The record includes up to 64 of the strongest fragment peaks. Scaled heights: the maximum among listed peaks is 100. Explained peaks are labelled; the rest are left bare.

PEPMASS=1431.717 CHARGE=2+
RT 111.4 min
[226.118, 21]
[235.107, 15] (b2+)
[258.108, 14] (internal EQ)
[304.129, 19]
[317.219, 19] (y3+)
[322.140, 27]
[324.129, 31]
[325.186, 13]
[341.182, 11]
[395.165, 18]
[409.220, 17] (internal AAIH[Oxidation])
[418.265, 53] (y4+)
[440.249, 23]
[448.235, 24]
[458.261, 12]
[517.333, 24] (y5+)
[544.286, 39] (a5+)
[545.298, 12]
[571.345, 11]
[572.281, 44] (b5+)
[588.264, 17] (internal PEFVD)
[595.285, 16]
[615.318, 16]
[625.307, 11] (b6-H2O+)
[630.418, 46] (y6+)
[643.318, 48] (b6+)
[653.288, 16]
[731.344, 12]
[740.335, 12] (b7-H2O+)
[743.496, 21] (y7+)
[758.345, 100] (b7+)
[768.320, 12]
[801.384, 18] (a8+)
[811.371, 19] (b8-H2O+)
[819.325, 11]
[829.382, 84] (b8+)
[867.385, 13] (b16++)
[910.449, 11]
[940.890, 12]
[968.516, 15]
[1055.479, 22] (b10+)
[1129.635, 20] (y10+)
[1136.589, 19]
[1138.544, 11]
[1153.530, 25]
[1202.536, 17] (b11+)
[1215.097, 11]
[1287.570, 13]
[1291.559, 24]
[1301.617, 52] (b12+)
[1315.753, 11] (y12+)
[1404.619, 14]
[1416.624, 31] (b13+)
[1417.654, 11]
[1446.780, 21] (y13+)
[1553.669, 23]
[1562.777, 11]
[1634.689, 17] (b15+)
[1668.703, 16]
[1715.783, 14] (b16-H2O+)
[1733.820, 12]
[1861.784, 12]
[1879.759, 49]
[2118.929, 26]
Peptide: YAAIH[Oxidation]ADAPEFVDMSVEQEILVTGIK
Match confidence: 99%
Other candidates: none
Mods: oxidation on H5 | Calculated mass: 2861.4157 Da | Explained intensity: 57% | Measured neutral mass: 2861.419 Da

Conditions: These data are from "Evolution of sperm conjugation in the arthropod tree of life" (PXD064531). Experimental condition: organism: Cuerna striata; material: spermatostyles (pooled from several males); extract: SDS-PAGE gel slice, in-gel tryptic digest; fraction: gel slice 4. Peptides were produced with trypsin as the protease. Instrument: Orbitrap Fusion Lumos.